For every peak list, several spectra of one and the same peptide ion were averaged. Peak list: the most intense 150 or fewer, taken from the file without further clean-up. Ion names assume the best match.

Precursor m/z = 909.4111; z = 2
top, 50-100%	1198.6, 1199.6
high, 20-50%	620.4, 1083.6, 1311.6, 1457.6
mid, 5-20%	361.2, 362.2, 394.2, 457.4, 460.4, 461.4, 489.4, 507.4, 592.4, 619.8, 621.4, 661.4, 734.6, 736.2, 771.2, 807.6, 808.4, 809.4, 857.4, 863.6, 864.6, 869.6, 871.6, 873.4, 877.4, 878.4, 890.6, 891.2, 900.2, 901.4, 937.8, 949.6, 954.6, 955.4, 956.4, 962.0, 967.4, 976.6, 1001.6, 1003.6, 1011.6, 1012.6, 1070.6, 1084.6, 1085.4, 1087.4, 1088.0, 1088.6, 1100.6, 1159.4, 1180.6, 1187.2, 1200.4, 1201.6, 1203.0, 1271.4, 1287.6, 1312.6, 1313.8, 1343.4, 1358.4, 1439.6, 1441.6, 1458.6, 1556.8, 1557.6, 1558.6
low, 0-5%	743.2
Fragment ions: y3 361.2; y4 460.4; y7 807.6; y8 954.6; y9 1083.6; y10 1198.6; y11 1311.6; b3 394.2; b4 507.4; b5 620.4; b7 864.6; b8 1011.6; b10 1287.6; b12 1457.6; b13 1556.8; y10-H2O 1180.6; b4-H2O 489.4; b12-H2O 1439.6; a5 592.4; b5+i 621.4; y9+i 1084.6; y10+i 1199.6; y11+i 1312.6; b12+i 1458.6
Possible sequences:
  YDDLIDEFM(ox)EAVVDK [confident]
Mods: oxidation on M9
Formula: C80H120N16O30S
Calculated mass: 1816.8077 Da
Share of listed intensity explained: 49%
Backbone bonds with an ion: 10 of 14

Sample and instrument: The sample analysed here came from Danio rerio. The peptide ions were fragmented by CID. Fragments were measured at unit resolution, so match them within 0.5 m/z.